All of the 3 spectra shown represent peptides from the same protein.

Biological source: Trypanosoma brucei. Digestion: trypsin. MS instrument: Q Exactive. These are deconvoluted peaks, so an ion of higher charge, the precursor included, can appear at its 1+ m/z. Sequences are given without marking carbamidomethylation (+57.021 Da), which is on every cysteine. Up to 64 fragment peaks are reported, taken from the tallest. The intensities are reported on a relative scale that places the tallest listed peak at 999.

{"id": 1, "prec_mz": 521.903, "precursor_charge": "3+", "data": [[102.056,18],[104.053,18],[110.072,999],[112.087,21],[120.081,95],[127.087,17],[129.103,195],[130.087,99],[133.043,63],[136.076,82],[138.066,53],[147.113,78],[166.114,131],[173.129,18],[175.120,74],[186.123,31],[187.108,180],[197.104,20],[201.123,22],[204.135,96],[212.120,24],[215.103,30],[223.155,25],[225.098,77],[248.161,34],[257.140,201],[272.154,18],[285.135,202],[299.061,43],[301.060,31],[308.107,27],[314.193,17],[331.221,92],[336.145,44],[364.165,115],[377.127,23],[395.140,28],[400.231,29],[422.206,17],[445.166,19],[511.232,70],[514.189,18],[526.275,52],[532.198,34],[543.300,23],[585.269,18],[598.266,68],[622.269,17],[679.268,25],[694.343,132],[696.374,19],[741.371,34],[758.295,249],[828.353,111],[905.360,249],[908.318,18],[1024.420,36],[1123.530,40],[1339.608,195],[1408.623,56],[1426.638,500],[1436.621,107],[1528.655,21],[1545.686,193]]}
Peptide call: HSSECSYGLPDRR - high
Matched peaks: 102.056: imm. E | 110.072: imm. H | 112.087: imm. R-NH3 | 133.043: imm. C(cam) | 136.076: imm. Y | 166.114: y2²⁺ | 175.120: y1 | 197.104: a2 | 225.098: b2 | 272.154: y4²⁺ | 314.193: y2-NH3 | 331.221: y2 | 526.275: y4-NH3 | 543.300: y4 | 696.374: y6-NH3 | 908.318: b8 | 1123.530: y9 | 1339.608: y11 | 1408.623: y12-H2O | 1426.638: y12

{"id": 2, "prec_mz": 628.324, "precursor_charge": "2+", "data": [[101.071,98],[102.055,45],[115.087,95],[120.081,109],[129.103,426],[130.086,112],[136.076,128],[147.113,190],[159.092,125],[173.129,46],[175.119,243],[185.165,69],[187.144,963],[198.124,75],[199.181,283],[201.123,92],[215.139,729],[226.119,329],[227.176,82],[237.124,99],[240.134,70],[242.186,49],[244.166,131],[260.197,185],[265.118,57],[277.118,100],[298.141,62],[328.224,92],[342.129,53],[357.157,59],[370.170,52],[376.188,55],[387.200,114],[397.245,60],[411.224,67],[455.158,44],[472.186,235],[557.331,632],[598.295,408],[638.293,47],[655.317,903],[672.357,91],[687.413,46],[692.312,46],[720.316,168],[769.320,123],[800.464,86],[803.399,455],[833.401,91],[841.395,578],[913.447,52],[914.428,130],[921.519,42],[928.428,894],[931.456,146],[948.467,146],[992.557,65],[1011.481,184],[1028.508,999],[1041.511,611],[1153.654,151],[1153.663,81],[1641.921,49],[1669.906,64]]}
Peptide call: TLLSWGPNPDR - high
Matched peaks: 159.092: imm. W | 173.129: int. LS-CO | 175.119: y1 | 187.144: a2 | 199.181: int. LL-CO | 201.123: int. LS | 215.139: b2 | 227.176: int. LL | 328.224: b3 | 370.170: y3-NH3 | 387.200: y3 | 397.245: b4-H2O | 598.295: y5 | 638.293: y6-NH3 | 655.317: y6 | 841.395: y7 | 928.428: y8 | 1041.511: y9

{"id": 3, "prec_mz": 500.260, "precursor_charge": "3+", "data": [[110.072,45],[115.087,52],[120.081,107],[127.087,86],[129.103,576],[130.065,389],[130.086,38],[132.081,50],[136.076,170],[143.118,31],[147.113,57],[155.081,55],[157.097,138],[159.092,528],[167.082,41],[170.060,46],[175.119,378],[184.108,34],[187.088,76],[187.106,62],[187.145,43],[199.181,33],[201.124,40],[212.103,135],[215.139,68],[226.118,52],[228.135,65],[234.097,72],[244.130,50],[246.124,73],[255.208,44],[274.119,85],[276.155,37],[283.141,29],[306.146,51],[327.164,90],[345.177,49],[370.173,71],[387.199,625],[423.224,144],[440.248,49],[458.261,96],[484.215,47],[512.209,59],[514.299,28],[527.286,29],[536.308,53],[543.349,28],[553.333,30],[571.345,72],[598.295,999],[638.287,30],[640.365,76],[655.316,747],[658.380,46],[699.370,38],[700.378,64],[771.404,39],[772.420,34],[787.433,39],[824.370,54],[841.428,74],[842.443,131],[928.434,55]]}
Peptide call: DKTLLSWGPNPDR - high
Matched peaks: 127.087: int. GP-CO | 155.081: int. GP | 159.092: imm. W | 175.119: y1 | 184.108: int. PN-CO | 187.145: int. TL-CO | 201.124: int. LS | 212.103: int. PN | 215.139: int. TL | 226.118: b2-H2O | 244.130: b2 | 246.124: int. SW-CO | 274.119: int. SW | 327.164: b3-H2O | 345.177: b3 | 370.173: y3-NH3 | 387.199: y3 | 440.248: b4-H2O | 458.261: b4 | 484.215: y4-NH3 | 543.349: a5 | 553.333: b5-H2O | 571.345: b5 | 598.295: y5 | 638.287: y6-NH3 | 640.365: b6-H2O | 655.316: y6 | 658.380: b6 | 824.370: y7-NH3 | 928.434: y8

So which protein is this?
Small ribosomal subunit protein RACK1 (P69103).

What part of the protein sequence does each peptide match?
DKTLLSWGPNPDR (37-49), TLLSWGPNPDR (39-49), HSSECSYGLPDRR (50-62).

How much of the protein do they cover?
A total of 26 of 318 residues (8%).